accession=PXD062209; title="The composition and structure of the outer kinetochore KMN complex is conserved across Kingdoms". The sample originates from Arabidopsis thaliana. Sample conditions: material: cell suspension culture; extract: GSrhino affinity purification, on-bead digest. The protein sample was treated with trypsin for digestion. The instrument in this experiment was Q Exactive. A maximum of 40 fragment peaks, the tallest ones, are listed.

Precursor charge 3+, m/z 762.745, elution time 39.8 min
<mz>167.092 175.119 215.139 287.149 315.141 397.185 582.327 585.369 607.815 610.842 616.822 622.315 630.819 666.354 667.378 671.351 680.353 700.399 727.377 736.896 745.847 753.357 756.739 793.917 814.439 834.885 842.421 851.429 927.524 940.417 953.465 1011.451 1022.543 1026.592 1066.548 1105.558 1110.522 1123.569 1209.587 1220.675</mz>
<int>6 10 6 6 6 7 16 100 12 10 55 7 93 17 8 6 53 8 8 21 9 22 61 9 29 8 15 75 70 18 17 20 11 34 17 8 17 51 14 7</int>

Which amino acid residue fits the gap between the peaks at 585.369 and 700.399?
The gap amounts to 115.030; the matching residue is aspartate (D) at residue mass 115.027.

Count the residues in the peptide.
20 residues.

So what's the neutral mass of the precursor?
2285.213 Da = 3 × (m/z − 1.00728).

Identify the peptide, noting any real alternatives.
- ELVDRNPELGHVLNDPSILR | 0.99

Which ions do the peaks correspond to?
  585.369 y5
  630.819 b11++
  851.429 b15++
  927.524 y8
  756.739 prec-H2O+++
  680.353 b12++
  1123.569 b10
  1026.592 y9
  814.439 y7
  736.896 b13++
  953.465 b8
  1066.548 b9
  582.327 y10++
  842.421 b15-H2O++
  1022.543 y18++
  610.842 y11++
  175.119 y1
  793.917 b14++
  700.399 y6
  727.377 b6
  667.378 y12++
  1105.558 b10-H2O
  1220.675 y11
  671.351 b12-H2O++
  215.139 a2

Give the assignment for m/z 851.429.
The ion b15++ gives the peak at m/z 851.429; it corresponds to the first 15 residues (ELVDRNPELGHVLND), charge 2+.

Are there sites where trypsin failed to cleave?
1 altogether: after R5.

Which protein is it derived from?
Ubiquitin domain-containing protein DSK2a (DSK2A, Q9SII9), residues 197 to 216 (shared; other genes: 6).